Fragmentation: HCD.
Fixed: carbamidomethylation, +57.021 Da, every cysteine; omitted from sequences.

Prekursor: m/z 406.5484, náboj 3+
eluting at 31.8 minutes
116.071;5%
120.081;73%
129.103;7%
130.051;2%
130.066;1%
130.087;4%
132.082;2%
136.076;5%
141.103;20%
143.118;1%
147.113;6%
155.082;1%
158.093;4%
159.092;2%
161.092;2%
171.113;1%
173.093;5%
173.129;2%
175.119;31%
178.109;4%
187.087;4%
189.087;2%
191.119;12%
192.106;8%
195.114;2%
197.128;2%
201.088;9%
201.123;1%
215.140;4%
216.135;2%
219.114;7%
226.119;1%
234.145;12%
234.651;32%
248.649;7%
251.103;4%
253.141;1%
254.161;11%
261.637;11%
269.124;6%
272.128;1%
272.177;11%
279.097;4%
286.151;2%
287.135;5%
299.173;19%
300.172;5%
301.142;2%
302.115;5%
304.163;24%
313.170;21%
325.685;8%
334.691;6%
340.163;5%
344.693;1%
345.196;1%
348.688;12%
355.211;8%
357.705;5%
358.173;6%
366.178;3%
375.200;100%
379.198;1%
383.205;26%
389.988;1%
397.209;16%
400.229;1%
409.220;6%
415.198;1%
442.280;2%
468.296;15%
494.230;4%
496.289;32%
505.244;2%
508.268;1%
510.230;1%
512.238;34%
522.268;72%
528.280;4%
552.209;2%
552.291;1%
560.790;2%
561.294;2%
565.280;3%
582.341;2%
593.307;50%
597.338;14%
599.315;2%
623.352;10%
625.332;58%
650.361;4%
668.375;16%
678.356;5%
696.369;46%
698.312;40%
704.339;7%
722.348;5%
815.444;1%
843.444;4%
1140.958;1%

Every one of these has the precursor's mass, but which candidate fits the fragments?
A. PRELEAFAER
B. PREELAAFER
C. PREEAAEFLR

Candidate A. For the b and y ions, the match counts are 18 for A, 15 for B and 7 for C.

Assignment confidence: secure, 99%
Explained peaks:
  120.081 imm F
  158.093 y(1)-NH3+
  173.093 internal-EA-CO
  175.119 y(1)+
  191.119 internal-AF-CO
  192.106 b(3)++
  201.088 internal-EA
  219.114 internal-AF
  248.649 b(4)++
  254.161 b(2)+
  261.637 y(4)++
  286.151 y(2)-H2O+
  287.135 y(2)-NH3+
  304.163 y(2)+
  313.170 b(5)++
  348.688 b(6)++
  355.211 a(3)+
  358.173 y(3)-NH3+
  366.178 b(3)-NH3+
  375.200 y(3)+
  383.205 b(3)+
  468.296 a(4)+
  496.289 b(4)+
  505.244 y(4)-NH3+
  522.268 y(4)+
  528.280 internal-RELE
  560.790 y(9)++
  593.307 y(5)+
  597.338 a(5)+
  625.332 b(5)+
  668.375 a(6)+
  678.356 b(6)-H2O+
  696.369 b(6)+
  704.339 y(6)-H2O+
  722.348 y(6)+
  815.444 a(7)+
  843.444 b(7)+